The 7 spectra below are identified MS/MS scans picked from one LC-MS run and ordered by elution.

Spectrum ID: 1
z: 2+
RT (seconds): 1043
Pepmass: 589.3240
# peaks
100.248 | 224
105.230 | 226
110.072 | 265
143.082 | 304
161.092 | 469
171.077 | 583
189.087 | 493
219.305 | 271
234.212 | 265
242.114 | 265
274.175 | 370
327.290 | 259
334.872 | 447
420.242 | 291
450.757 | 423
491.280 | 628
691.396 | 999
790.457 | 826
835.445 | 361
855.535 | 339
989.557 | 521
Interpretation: TSAQVSLAAGHK(+8)
Conf.: 90%
Alternative assignments: -
Intensity explained: 73%; Bonds covered: 5 of 11; Neutral mass: 1176.633 Da
Assignments:
imm. H: 110.072
internal AA: 143.082
a2: 161.092
b2-H2O: 171.077
b2: 189.087
b3-H2O: 242.114
y2-H2O: 274.175
y4: 420.242
y9-H2O²⁺: 450.757
y5: 491.280
y7: 691.396
y8: 790.457
y10: 989.557

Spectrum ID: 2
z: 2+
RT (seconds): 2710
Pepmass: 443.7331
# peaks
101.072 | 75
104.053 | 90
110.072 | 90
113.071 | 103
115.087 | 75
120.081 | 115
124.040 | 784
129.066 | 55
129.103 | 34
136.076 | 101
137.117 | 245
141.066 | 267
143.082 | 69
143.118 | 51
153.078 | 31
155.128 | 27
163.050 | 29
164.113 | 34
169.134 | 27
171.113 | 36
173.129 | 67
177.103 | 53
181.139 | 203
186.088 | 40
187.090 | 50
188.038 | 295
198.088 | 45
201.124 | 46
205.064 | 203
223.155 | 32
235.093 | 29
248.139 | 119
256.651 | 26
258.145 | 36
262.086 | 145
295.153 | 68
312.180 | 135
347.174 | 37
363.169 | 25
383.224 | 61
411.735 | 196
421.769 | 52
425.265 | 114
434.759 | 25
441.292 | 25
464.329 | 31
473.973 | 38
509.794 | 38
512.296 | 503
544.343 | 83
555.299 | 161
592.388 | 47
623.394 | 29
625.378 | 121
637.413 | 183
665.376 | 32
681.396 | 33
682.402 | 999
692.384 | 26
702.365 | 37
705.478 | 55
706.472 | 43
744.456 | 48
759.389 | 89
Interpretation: GM(ox)GLSLMR(+6)
Conf.: 99%
Alternative assignments: -
Intensity explained: 47%; Bonds covered: 6 of 7; Neutral mass: 885.452 Da
Assignments:
imm. M: 104.053
b2-CH4SO: 141.066
y1-NH3: 164.113
y1: 181.139
b3-CH4SO: 198.088
b2: 205.064
y4-NH3²⁺: 248.139
y4²⁺: 256.651
internal GLS: 258.145
b3: 262.086
y2-NH3: 295.153
y2: 312.180
precursor-CH4SO²⁺: 411.735
y3: 425.265
y4: 512.296
y5: 625.378
y6-NH3: 665.376
y6: 682.402

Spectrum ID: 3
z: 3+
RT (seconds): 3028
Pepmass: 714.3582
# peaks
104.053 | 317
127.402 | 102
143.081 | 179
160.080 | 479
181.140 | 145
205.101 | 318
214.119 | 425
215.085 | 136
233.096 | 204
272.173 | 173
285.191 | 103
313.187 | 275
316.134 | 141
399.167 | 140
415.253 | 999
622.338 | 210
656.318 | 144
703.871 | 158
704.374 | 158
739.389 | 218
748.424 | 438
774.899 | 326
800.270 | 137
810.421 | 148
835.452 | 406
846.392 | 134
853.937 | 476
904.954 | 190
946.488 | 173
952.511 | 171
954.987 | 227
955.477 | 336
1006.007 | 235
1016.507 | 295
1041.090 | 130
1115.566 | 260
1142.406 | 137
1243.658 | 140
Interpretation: MTTTSAAAYGTHLSPHVPHR(+6)
Conf.: 99%
Alternative assignments: -
Intensity explained: 63%; Bonds covered: 11 of 19; Neutral mass: 2140.053 Da
Assignments:
imm. M: 104.053
internal AA: 143.081
y1: 181.140
a2: 205.101
internal AAA: 214.119
b2-H2O: 215.085
b2: 233.096
b3-H2O: 316.134
y3: 415.253
y11²⁺: 622.338
y12²⁺: 703.871
y12²⁺+i: 704.374
y13²⁺: 739.389
y6: 748.424
y14²⁺: 774.899
y15²⁺: 810.421
y7: 835.452
y16²⁺: 853.937
y18-NH3²⁺: 946.488
y18²⁺: 954.987
y11: 1243.658

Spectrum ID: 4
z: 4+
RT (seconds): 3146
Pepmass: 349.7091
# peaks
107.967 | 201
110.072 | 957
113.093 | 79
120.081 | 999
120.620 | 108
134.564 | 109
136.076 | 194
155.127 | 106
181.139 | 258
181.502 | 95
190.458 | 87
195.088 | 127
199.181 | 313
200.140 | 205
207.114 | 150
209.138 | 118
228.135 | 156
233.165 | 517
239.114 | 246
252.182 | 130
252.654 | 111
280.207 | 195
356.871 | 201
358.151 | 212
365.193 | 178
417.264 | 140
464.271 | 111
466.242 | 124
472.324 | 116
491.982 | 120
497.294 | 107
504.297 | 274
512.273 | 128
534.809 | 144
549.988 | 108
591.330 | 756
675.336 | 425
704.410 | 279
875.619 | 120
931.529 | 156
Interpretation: LLTHNLLSSHVR(+6)
Conf.: 99%
Alternative assignments: -
Intensity explained: 53%; Bonds covered: 8 of 11; Neutral mass: 1394.807 Da
Assignments:
imm. H: 110.072
y1: 181.139
a2: 199.181
internal NL-CO: 200.140
y3²⁺: 209.138
internal NL: 228.135
internal TH: 239.114
y4²⁺: 252.654
y2: 280.207
y9³⁺: 356.871
internal HNL: 365.193
y3: 417.264
internal LTHN: 466.242
y4: 504.297
y9²⁺: 534.809
y5: 591.330
y6: 704.410
y8: 931.529

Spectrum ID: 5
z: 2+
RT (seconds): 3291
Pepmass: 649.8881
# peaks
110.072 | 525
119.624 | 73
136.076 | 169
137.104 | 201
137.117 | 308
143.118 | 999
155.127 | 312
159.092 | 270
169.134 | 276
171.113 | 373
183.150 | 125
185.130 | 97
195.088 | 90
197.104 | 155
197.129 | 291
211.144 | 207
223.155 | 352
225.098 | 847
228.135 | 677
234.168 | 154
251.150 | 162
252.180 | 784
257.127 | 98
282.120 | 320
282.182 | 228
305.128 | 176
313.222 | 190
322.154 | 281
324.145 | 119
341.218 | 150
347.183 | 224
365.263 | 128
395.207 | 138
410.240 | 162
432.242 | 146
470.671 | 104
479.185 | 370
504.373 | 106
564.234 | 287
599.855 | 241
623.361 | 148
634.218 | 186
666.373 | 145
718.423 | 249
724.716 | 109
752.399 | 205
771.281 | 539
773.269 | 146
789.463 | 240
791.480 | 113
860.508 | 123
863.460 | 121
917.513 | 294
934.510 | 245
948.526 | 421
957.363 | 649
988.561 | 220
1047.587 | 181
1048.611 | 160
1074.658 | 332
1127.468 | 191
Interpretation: SHGLLVQQALPK(+8)
Conf.: 99%
Alternative assignments: -
Intensity explained: 34%; Bonds covered: 8 of 11; Neutral mass: 1297.762 Da
Assignments:
imm. H: 110.072
y1-H2O: 137.117
y1: 155.127
a2: 197.104
b2: 225.098
y2-H2O: 234.168
y2: 252.180
b3: 282.120
internal ALP: 282.182
internal LVQ: 341.218
y3: 365.263
b4: 395.207
internal QALP: 410.240
b8²⁺: 432.242
y7: 791.480
b8: 863.460
b9: 934.510
b10: 1047.587
y10: 1074.658

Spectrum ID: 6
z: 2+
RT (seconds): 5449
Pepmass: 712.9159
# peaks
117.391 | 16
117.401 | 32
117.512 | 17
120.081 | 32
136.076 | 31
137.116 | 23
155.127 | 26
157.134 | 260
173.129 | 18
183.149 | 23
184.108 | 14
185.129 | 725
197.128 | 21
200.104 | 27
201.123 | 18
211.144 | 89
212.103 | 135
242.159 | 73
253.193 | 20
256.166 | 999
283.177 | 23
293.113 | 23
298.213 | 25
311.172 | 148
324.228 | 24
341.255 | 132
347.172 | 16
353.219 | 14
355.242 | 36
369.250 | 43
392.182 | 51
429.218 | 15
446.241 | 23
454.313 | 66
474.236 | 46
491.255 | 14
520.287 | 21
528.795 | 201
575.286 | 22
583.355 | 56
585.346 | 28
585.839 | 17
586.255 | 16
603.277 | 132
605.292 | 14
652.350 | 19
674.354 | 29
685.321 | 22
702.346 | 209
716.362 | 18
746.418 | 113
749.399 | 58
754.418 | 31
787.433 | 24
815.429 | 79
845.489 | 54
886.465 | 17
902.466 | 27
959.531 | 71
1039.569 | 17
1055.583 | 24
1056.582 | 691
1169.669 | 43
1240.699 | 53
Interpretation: LAALPNVYEVISK(+8)
Conf.: 99%
Alternative assignments: -
Intensity explained: 86%; Bonds covered: 11 of 12; Neutral mass: 1423.817 Da
Assignments:
imm. Y: 136.076
y1-H2O: 137.116
y1: 155.127
a2: 157.134
internal IS-CO: 173.129
internal LP-CO: 183.149
internal PN-CO: 184.108
b2: 185.129
internal IS: 201.123
internal LP: 211.144
internal PN: 212.103
y2: 242.159
b3: 256.166
internal YE: 293.113
internal PNV: 311.172
a4: 341.255
internal AALP: 353.219
y3: 355.242
b4: 369.250
internal VYE: 392.182
y4: 454.313
internal PNVY: 474.236
y9-NH3²⁺: 520.287
y9²⁺: 528.795
y5: 583.355
internal PNVYE: 603.277
internal PNVYEV: 702.346
y6: 746.418
y7: 845.489
y8: 959.531
y9: 1056.582
y10: 1169.669
y11: 1240.699

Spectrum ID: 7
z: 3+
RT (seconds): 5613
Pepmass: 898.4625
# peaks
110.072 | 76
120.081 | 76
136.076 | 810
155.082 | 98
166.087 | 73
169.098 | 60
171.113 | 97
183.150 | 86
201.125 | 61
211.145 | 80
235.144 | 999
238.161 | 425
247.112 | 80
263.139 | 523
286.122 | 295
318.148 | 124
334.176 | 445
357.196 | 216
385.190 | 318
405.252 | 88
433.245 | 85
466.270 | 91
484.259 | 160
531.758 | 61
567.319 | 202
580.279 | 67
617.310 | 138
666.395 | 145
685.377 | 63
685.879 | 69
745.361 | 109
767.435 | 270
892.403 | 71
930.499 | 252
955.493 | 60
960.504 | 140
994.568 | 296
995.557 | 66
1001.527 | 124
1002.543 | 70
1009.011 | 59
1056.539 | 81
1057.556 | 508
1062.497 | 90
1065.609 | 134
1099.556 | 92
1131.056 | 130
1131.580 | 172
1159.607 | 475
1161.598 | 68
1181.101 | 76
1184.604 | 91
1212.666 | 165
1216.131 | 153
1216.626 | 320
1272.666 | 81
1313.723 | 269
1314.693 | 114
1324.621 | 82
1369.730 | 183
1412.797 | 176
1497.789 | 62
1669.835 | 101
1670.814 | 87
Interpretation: YVAVM(ox)PPHIGDQPLTGAYTVTLDGR(+6)
Conf.: 99%
Alternative assignments: -
Intensity explained: 67%; Bonds covered: 18 of 24; Neutral mass: 2692.366 Da
Assignments:
imm. H: 110.072
imm. Y: 136.076
internal VA: 171.113
internal PL-CO: 183.150
internal TV: 201.125
internal PL: 211.145
a2: 235.144
y2: 238.161
internal VM(ox): 247.112
b2: 263.139
internal AVM(ox): 318.148
b3: 334.176
a4: 405.252
b4: 433.245
y4: 466.270
y5: 567.319
b5: 580.279
y6: 666.395
y13²⁺: 685.377
y13²⁺+i: 685.879
y7: 767.435
y8: 930.499
y18²⁺: 960.504
y9: 1001.527
y19²⁺: 1009.011
y20²⁺: 1057.556
y21²⁺: 1131.056
y11: 1159.607
y23²⁺: 1216.131
y23²⁺+i: 1216.626
y12: 1272.666
b12: 1324.621
y13: 1369.730
y14: 1497.789
y16: 1669.835

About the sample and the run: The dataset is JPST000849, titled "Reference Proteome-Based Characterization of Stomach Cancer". Sample organism: Homo sapiens. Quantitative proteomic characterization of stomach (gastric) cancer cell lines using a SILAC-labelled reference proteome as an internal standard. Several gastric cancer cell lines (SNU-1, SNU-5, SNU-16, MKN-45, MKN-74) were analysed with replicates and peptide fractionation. Sample details: strain: SNU-1; material: cells; health: stomach cancer; fraction: fraction 7. Proteins were digested with trypsin. For these measurements the instrument was Q Exactive and fragmentation was done by HCD.